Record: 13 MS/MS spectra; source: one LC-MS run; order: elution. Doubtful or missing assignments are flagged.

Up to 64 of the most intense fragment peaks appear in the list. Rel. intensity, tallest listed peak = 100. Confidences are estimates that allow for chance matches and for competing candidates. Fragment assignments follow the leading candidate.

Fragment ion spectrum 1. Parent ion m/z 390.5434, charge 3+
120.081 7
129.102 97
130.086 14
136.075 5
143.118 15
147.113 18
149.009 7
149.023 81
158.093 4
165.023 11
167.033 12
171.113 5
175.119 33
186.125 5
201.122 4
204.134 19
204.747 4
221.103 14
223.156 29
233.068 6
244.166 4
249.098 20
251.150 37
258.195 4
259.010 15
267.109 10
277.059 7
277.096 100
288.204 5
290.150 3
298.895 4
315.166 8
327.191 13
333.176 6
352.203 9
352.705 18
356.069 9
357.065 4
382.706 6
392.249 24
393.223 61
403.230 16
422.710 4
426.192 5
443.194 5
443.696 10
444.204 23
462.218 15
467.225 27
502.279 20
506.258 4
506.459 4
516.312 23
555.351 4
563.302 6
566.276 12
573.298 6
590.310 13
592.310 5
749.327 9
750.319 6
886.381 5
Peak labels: 147.113 -> y1 | 204.134 -> y2 | 333.176 -> y3 | 462.218 -> y4 | 590.310 -> y5 | 251.150 -> b2 | 467.225 -> b4 | 129.102 -> y1-H2O | 130.086 -> y1-NH3 | 186.125 -> y2-H2O | 315.166 -> y3-H2O | 444.204 -> y4-H2O | 223.156 -> a2
Peptide: HLTDLKEEGK 99%

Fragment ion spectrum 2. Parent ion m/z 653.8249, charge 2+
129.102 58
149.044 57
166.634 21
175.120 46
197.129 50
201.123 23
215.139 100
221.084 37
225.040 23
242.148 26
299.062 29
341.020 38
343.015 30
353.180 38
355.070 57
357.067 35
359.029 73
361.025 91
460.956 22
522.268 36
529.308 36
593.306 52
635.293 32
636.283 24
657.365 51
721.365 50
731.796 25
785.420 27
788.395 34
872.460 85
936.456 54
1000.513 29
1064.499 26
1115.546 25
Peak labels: 175.120 -> y1 | 522.268 -> y4 | 593.306 -> y5 | 721.365 -> y6 | 936.456 -> y8 | 529.308 -> y5-CH4SO | 657.365 -> y6-CH4SO | 785.420 -> y7-CH4SO | 872.460 -> y8-CH4SO | 1000.513 -> y9-CH4SO | 353.180 -> b3-H2O | 215.139 -> a2
Peptide: EIQSQQATVM(ox)R 99%

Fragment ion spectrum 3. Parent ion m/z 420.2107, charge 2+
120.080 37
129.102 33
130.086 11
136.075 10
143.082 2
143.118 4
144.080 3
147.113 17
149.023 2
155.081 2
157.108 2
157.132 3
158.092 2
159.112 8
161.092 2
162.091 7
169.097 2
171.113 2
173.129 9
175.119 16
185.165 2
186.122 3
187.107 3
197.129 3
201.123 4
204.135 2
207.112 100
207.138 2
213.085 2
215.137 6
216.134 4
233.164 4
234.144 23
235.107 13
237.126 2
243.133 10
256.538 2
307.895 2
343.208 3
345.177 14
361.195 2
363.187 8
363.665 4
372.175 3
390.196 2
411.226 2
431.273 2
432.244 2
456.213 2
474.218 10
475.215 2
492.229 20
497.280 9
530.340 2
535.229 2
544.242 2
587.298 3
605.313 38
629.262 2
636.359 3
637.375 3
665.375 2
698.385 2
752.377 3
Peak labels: 147.113 -> y1 | 234.144 -> y2 | 363.187 -> y3 | 492.229 -> y4 | 605.313 -> y5 | 752.377 -> y6 | 235.107 -> b2 | 129.102 -> y1-H2O | 130.086 -> y1-NH3 | 216.134 -> y2-H2O | 345.177 -> y3-H2O | 474.218 -> y4-H2O | 587.298 -> y5-H2O | 207.112 -> a2 | 215.137 -> internal IE-CO | 243.133 -> internal IE | 372.175 -> internal IEE | 120.080 -> Imm-F
Peptide: SFIEESK 99%

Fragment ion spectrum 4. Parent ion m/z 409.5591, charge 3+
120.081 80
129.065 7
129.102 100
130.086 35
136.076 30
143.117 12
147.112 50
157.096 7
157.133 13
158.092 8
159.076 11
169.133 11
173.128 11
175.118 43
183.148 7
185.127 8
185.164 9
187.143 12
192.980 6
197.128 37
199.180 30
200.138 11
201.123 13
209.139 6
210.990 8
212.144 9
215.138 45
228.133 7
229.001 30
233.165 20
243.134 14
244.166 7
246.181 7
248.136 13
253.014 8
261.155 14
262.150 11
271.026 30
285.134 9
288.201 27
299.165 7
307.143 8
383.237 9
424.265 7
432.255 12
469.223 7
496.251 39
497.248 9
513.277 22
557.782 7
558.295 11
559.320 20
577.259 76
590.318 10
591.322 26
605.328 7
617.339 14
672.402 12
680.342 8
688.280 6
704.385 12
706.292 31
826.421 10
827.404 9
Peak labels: 147.112 -> y1 | 246.181 -> y2 | 383.237 -> y3 | 617.339 -> y5 | 513.277 -> b4 | 129.102 -> y1-H2O | 130.086 -> y1-NH3 | 496.251 -> b4-NH3 | 248.136 -> b4-H2O++ | 826.421 -> b7-H2O | 827.404 -> b7-NH3 | 120.081 -> Imm-F
Peptide: QIRDPSFHVK 99%

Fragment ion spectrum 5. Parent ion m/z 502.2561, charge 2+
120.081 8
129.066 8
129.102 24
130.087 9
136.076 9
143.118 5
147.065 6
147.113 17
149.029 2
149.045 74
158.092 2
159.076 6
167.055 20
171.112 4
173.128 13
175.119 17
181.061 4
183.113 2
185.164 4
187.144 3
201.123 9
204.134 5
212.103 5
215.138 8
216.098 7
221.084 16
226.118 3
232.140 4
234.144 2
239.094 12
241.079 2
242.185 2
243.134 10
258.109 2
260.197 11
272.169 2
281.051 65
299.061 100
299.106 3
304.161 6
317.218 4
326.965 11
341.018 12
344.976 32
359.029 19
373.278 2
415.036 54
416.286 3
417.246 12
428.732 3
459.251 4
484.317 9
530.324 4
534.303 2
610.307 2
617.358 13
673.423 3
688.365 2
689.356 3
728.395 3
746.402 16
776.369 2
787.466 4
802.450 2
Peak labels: 175.119 -> y1 | 304.161 -> y2 | 417.246 -> y3 | 530.324 -> y4 | 617.358 -> y5 | 746.402 -> y6 | 258.109 -> b2 | 158.092 -> y1-NH3 | 728.395 -> y6-H2O | 428.732 -> y7-H2O++ | 241.079 -> b2-NH3
Peptide: EQESLLER 90%

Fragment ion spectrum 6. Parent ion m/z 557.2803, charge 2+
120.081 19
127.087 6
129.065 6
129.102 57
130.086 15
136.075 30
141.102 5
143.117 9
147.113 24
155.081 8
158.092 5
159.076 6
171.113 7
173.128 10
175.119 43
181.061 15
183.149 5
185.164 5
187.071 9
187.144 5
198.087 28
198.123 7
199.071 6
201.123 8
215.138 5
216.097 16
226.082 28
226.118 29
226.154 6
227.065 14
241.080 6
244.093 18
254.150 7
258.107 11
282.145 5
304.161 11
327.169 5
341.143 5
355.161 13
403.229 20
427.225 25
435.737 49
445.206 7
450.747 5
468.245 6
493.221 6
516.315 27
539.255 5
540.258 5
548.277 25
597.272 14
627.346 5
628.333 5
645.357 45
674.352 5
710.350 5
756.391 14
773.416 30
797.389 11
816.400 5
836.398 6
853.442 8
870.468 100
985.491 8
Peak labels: 175.119 -> y1 | 304.161 -> y2 | 403.229 -> y3 | 516.315 -> y4 | 645.357 -> y5 | 773.416 -> y6 | 870.468 -> y7 | 435.737 -> y7++ | 985.491 -> y8 | 244.093 -> b2 | 341.143 -> b3 | 158.092 -> y1-NH3 | 627.346 -> y5-H2O | 628.333 -> y5-NH3 | 756.391 -> y6-NH3 | 853.442 -> y7-NH3 | 427.225 -> y7-NH3++ | 226.082 -> b2-H2O | 227.065 -> b2-NH3 | 216.097 -> a2 | 548.277 -> p-H2O++ | 198.123 -> internal PQ-CO | 226.118 -> internal PQ | 258.107 -> internal QE | 355.161 -> internal PQE | 468.245 -> internal PQEL
Peptide: QDPQELVER 99%

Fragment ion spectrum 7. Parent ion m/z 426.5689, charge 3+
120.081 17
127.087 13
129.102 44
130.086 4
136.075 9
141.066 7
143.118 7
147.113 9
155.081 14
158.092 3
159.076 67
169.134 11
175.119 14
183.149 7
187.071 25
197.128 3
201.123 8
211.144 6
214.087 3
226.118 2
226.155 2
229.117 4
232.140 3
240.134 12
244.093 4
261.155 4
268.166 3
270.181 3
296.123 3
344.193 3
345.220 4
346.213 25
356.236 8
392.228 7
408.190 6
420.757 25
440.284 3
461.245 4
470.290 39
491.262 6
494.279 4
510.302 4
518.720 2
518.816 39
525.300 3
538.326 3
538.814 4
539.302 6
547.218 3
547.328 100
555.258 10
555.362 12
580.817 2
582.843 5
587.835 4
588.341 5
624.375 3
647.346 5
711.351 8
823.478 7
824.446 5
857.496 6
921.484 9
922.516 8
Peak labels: 147.113 -> y1 | 261.155 -> y2 | 408.190 -> y3 | 555.258 -> y4 | 711.351 -> y6 | 921.484 -> y8 | 461.245 -> y8++ | 229.117 -> b2 | 624.375 -> b6 | 129.102 -> y1-H2O | 130.086 -> y1-NH3 | 344.193 -> y3-CH4SO | 491.262 -> y4-CH4SO | 647.346 -> y6-CH4SO | 201.123 -> a2 | 120.081 -> Imm-F
Peptide: VEKPLGVFM(ox)NK 90%

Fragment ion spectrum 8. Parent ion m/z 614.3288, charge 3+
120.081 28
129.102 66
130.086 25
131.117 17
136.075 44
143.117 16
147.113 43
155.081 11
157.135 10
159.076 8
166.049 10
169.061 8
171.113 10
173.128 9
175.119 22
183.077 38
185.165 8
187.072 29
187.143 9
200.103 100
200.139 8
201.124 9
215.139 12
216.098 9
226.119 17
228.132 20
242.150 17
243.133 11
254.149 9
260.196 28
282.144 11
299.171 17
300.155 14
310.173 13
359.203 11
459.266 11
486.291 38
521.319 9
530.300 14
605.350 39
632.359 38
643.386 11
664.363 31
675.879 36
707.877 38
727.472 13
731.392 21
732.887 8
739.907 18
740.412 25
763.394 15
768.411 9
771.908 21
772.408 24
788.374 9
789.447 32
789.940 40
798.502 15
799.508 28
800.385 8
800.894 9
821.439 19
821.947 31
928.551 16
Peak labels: 175.119 -> y1 | 359.203 -> y3 | 664.363 -> y11++ | 707.877 -> y12++ | 771.908 -> y13++ | 821.439 -> y14++ | 200.103 -> b2 | 299.171 -> b3 | 632.359 -> y11-CH4SO++ | 675.879 -> y12-CH4SO++ | 739.907 -> y13-CH4SO++ | 763.394 -> y13-NH3++ | 183.077 -> b2-NH3 | 282.144 -> b3-NH3 | 732.887 -> b13-H2O++ | 740.412 -> y13-CH4SO++ 13C | 772.408 -> y13++ 13C | 821.947 -> y14++ 13C
Peptide: AQVQSPLEVM(ox)NIRPSR 90%

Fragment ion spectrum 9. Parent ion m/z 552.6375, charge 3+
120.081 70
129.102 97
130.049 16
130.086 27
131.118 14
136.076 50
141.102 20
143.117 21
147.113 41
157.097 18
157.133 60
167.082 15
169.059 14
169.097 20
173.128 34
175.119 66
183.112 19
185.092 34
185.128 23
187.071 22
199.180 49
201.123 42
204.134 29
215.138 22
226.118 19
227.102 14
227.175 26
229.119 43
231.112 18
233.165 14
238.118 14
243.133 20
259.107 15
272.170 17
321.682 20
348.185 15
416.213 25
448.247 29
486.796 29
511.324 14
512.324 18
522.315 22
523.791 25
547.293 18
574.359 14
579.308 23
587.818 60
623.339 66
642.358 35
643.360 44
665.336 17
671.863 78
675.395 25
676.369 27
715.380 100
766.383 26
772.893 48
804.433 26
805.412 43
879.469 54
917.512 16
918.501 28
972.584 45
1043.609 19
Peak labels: 147.113 -> y1 | 574.359 -> y5 | 972.584 -> y9 | 486.796 -> y9++ | 1043.609 -> y10 | 522.315 -> y10++ | 187.071 -> b2 | 129.102 -> y1-H2O | 130.086 -> y1-NH3 | 169.059 -> b2-H2O
Peptide: EGEPSIAPSLTLTGRK 90%

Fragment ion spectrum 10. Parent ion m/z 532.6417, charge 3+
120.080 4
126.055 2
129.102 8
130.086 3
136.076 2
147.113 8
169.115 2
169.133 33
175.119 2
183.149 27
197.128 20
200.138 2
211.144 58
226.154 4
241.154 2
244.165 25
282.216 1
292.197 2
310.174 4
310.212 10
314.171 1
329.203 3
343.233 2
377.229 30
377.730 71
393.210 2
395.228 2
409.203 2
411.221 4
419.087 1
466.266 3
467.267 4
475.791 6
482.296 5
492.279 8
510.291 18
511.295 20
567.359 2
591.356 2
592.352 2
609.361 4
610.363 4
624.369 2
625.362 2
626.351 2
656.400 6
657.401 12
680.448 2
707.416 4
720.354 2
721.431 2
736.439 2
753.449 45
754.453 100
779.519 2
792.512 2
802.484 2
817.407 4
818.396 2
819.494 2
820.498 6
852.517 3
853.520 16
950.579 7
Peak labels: none made
Peptide: unidentified

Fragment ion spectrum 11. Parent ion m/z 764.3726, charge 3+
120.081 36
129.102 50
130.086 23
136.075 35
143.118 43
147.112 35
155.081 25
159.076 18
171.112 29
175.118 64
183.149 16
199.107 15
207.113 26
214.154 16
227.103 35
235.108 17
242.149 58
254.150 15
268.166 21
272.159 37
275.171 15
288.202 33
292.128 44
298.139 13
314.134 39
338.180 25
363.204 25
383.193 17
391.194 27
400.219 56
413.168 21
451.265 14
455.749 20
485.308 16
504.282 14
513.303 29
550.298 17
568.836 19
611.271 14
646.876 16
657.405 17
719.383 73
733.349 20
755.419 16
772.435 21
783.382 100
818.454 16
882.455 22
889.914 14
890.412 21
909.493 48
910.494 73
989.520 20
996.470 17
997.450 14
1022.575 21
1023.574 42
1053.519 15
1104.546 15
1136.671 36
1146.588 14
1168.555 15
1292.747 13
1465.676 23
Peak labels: 175.118 -> y1 | 338.180 -> y2 | 451.265 -> y3 | 783.382 -> y6 | 882.455 -> y7 | 1053.519 -> y9 | 1168.555 -> y10 | 1465.676 -> y13 | 733.349 -> y13++ | 889.914 -> y16++ | 159.076 -> b2 | 272.159 -> b3 | 400.219 -> b4 | 513.303 -> b5 | 719.383 -> y6-CH4SO | 818.454 -> y7-CH4SO | 989.520 -> y9-CH4SO | 1104.546 -> y10-CH4SO | 254.150 -> b3-H2O | 383.193 -> b4-NH3 | 485.308 -> a5 | 298.139 -> internal PAE | 314.134 -> internal PES | 413.168 -> internal PAED | 611.271 -> internal PESPAE | 136.075 -> Imm-Y | 890.412 -> y16++ 13C
Peptide: SAIQLPESPAEDGNVGQM(ox)LYR 99%

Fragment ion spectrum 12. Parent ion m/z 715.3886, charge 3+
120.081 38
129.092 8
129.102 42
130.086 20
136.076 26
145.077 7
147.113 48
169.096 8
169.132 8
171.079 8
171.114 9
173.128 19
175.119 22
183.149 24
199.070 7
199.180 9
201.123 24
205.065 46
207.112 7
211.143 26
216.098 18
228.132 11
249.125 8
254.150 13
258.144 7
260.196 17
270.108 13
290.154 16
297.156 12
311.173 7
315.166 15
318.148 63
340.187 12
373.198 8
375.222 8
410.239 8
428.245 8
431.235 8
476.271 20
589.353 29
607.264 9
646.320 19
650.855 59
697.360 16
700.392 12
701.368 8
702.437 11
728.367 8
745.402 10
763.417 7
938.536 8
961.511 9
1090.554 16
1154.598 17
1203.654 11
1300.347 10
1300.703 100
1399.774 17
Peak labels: 147.113 -> y1 | 476.271 -> y4 | 961.511 -> y8 | 1090.554 -> y9 | 1203.654 -> y10 | 1300.703 -> y11 | 650.855 -> y11++ | 1399.774 -> y12 | 700.392 -> y12++ | 205.065 -> b2 | 318.148 -> b3 | 431.235 -> b4 | 646.320 -> b6 | 745.402 -> b7 | 129.102 -> y1-H2O | 130.086 -> y1-NH3 | 254.150 -> b3-CH4SO | 728.367 -> b7-NH3 | 290.154 -> a3 | 171.114 -> internal GL | 173.128 -> internal TV-CO | 183.149 -> internal PL-CO | 201.123 -> internal TV | 211.143 -> internal PL | 216.098 -> internal NT | 228.132 -> internal IN | 258.144 -> internal EK | 297.156 -> internal NTV-H2O | 315.166 -> internal NTV | 340.187 -> internal PLE
Peptide: M(ox)GLINTVVPLEDLEKETVK 99%

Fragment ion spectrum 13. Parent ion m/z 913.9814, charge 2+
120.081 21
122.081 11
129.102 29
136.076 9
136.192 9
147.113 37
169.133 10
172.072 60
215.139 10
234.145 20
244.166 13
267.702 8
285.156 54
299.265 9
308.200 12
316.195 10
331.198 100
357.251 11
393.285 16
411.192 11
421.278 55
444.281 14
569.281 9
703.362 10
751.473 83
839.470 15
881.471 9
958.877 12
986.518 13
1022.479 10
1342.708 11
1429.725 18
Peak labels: 147.113 -> y1 | 234.145 -> y2 | 331.198 -> y3 | 444.281 -> y4 | 751.473 -> y7 | 1429.725 -> y13 | 172.072 -> b2 | 285.156 -> b3 | 129.102 -> y1-H2O | 308.200 -> internal PPL | 120.081 -> Imm-F
Peptide: GNLLSAEDFEPPLIPSK 99%

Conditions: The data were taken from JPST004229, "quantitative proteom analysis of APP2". Sampled organism(s): Arabidopsis thaliana. The peptides result from digestion with trypsin. The fragmentation method was HCD, and the measurements were made on Orbitrap Exploris 480.